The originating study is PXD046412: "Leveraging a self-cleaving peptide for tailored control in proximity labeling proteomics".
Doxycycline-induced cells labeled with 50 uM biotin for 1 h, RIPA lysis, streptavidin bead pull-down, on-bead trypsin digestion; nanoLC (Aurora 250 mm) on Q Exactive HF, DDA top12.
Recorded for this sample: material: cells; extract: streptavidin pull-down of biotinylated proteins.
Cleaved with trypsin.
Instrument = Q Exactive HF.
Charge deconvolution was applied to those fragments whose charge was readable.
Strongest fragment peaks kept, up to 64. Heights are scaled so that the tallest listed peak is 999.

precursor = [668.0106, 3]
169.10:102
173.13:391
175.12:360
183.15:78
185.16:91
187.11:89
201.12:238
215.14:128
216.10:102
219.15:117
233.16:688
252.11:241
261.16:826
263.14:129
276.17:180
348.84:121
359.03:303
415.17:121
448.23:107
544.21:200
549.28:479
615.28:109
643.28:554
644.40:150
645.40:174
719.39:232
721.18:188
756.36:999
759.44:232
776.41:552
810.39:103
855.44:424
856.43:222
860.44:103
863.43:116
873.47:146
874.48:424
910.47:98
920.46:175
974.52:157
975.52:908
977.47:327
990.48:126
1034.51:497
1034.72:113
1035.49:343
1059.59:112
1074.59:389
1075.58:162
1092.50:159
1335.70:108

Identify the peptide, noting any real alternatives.
1) NHYEVLVLGGGSGGITMAAR (firm, 99%)

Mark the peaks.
[(175.12, "y1"), (448.23, "y4"), (549.28, "y5"), (719.39, "y7"), (776.41, "y8"), (863.43, "y9"), (920.46, "y10"), (977.47, "y11"), (1034.51, "y12"), (252.11, "b2"), (415.17, "b3"), (544.21, "b4"), (643.28, "b5"), (756.36, "b6"), (855.44, "b7")]